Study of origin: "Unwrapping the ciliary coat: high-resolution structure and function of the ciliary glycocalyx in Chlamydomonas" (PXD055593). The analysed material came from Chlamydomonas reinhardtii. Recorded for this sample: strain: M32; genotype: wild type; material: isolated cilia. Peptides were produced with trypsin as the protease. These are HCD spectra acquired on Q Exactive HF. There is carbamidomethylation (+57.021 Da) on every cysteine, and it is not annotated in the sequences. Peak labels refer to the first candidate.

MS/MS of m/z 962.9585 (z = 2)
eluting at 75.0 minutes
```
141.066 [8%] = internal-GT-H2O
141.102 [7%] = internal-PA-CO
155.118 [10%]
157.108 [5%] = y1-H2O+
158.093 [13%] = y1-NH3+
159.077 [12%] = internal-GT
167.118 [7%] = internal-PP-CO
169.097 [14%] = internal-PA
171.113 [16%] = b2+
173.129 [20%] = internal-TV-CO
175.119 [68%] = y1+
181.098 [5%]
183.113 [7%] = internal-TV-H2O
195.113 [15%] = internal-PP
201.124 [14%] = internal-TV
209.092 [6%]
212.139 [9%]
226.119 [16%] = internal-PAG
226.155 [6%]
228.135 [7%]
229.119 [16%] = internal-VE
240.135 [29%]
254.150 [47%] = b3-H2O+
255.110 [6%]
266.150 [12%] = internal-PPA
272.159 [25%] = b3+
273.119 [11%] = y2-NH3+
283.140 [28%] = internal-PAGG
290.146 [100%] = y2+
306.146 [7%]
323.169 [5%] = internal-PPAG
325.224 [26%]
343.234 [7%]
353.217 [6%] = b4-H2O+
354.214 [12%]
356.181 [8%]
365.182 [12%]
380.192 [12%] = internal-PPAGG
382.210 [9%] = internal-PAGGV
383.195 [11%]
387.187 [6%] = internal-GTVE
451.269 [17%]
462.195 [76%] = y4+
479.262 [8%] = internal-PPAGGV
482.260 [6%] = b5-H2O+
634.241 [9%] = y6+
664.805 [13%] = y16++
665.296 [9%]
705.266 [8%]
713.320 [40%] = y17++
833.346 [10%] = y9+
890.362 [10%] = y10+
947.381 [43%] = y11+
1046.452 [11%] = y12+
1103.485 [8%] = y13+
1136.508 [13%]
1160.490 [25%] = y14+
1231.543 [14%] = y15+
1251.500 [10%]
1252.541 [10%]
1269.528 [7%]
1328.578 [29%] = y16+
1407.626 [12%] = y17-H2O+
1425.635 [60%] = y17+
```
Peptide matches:
1) LGTVEPPAGGVGGGAAGDGDDR (secure, 99%)
Modified residues: none
Chemical formula: C78H125N25O32
Precursor error: +5.3 ppm
Share of listed intensity explained: 79%
Cleavages seen: 15 of 21
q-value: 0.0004